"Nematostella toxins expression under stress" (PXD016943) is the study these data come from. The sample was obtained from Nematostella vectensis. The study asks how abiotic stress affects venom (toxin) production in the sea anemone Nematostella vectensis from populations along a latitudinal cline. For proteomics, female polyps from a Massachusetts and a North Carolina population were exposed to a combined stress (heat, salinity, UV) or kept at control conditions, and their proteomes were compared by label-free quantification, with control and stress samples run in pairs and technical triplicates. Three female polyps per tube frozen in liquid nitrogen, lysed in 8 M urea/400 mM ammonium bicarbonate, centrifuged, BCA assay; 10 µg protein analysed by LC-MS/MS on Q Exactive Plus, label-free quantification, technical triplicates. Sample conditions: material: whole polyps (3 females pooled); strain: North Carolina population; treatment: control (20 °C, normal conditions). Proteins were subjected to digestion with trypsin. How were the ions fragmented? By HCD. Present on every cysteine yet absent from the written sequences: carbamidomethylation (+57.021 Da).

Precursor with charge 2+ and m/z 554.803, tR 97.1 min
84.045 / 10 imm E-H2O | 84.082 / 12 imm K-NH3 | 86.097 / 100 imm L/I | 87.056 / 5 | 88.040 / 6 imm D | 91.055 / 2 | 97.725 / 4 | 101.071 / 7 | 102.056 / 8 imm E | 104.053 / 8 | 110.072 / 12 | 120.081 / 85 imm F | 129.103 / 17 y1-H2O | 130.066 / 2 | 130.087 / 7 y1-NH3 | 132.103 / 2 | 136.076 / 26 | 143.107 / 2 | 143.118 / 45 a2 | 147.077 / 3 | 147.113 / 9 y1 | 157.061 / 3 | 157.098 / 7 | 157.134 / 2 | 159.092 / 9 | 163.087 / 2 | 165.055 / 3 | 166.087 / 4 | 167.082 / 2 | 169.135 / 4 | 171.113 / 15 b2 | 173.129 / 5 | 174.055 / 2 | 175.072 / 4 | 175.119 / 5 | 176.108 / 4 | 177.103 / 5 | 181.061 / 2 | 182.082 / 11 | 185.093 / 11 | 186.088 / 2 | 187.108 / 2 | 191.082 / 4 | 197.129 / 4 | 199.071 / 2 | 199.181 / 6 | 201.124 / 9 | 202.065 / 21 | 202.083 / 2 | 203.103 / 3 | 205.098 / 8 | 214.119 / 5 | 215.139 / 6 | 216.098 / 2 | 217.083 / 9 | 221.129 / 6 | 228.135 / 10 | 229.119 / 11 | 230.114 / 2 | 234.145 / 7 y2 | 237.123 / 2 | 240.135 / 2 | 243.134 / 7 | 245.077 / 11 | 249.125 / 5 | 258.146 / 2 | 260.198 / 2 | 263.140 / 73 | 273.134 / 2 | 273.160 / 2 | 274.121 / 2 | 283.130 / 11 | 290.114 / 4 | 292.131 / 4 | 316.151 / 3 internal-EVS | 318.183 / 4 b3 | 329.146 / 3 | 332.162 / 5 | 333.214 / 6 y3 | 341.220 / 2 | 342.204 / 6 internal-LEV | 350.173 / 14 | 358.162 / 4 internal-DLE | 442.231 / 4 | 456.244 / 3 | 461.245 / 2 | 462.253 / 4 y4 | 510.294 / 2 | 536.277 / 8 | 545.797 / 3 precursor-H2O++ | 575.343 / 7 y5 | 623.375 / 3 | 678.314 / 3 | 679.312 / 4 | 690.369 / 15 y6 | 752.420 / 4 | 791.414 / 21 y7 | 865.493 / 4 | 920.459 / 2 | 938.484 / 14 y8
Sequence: GLFTDLEVSK (prob. 99%)
Mods: none | Theoretical neutral mass: 1107.5812 Da | Intensity explained: 47% | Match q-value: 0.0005 | Peptide ends: one end was not made by the enzyme